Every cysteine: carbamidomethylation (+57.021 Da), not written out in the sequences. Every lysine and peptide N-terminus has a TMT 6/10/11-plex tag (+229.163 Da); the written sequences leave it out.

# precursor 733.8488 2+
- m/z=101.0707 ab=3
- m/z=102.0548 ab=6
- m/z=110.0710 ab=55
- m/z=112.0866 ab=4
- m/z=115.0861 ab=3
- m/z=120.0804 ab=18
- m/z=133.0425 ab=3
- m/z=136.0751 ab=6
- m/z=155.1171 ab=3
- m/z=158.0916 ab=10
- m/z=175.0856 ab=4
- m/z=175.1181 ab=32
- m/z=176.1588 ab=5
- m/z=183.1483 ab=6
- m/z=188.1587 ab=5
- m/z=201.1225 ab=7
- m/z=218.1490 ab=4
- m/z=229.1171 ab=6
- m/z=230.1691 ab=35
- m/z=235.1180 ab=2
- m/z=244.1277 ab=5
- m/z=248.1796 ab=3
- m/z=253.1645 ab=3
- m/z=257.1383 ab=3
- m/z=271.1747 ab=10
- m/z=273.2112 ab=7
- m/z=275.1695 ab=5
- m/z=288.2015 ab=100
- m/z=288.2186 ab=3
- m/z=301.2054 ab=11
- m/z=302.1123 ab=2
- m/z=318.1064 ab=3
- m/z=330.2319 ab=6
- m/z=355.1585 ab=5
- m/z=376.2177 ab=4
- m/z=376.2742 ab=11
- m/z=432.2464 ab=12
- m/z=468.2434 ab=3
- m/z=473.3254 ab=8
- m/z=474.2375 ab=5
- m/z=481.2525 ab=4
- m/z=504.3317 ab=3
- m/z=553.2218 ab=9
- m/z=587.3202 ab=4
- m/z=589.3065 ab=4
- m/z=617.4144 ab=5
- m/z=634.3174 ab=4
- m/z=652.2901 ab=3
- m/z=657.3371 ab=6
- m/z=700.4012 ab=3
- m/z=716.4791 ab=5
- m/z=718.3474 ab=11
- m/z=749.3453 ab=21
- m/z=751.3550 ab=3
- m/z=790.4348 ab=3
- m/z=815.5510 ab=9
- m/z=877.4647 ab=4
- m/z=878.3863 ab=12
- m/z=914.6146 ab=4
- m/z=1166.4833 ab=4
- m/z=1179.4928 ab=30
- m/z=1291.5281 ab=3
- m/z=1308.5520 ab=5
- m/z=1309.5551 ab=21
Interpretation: AM(ox)WDEWDLR
Estimated probability: 0.75
Runners-up: AMW(ox)DEWDLR 0.25
Species: Nematostella vectensis; Precursor neutral mass: 1465.683 Da
Assignments (top candidate): {"175.1181": "y1 +R", "288.2015": "y2 +L", "589.3065": "y4 +WD", "718.3474": "y5 +E", "1166.4833": "y8 +M(ox)WD", "301.2054": "b1 +A", "634.3174": "b3 +M(ox)W", "749.3453": "b4 +D", "878.3863": "b5 +E", "1179.4928": "b7 +WD", "158.0916": "y1-NH3", "271.1747": "y2-NH3", "273.2112": "a1", "201.1225": "int(DL-CO)", "229.1171": "int(DL)", "302.1123": "int(WD)", "102.0548": "E immonium", "112.0866": "R-NH3 immonium", "230.1691": "intact tag"}

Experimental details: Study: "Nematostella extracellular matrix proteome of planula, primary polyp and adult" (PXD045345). Organism: Nematostella vectensis. Experimental condition: material: decellularized mesoglea (extracellular matrix). The sample was digested using trypsin. Run on Q Exactive.